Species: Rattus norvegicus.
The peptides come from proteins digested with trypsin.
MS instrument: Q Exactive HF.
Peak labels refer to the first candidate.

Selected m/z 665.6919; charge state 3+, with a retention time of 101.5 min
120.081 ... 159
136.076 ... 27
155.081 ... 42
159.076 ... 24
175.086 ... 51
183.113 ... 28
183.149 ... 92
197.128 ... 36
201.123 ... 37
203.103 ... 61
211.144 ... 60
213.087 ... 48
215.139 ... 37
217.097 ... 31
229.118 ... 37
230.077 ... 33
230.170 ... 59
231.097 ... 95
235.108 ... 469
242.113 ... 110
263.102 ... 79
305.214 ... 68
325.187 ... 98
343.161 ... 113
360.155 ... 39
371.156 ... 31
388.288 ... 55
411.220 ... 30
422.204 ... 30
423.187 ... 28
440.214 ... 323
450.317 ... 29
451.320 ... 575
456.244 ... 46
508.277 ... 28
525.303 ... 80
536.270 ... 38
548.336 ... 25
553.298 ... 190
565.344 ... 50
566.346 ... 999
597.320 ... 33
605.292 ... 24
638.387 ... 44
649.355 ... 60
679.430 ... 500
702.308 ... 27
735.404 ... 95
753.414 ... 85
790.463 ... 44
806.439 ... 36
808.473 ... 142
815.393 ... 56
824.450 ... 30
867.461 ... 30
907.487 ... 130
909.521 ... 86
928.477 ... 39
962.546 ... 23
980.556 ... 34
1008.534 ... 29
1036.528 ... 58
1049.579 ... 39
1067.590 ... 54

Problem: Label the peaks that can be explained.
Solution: y1+ 451.320, y2+ 566.346, y3+ 679.430, y4+ 808.473, y5+ 909.521, y6+ 980.556, y7+ 1067.590, b2+ 263.102, b3+ 360.155, b6+ 702.308, b7+ 815.393, b8+ 928.477, y2-H2O+ 548.336, y4-H2O+ 790.463, y6-H2O+ 962.546, y7-H2O+ 1049.579, a2+ 235.108, int. SA 159.076, int. LS-H2O 183.113, int. PL-CO 183.149, int. LS 201.123, int. TE-CO 203.103, int. PL 211.144, int. TE-H2O 213.087, int. DL 229.118, int. ND 230.077, int. TE 231.097, int. PLN 325.187, int. LND 343.161, int. PLND 440.214, int. LNDL 456.244, int. PLNDL 553.298, immonium F 120.081, intact tag 305.214

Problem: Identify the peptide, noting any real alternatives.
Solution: DFPLNDLLSATELDK[TMTpro] (prob. 99%)

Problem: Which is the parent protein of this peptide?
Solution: Cytoplasmic dynein 1 heavy chain 1 (Dync1h1, P38650), residues 336 to 350; number of other genes with the same peptide: 1.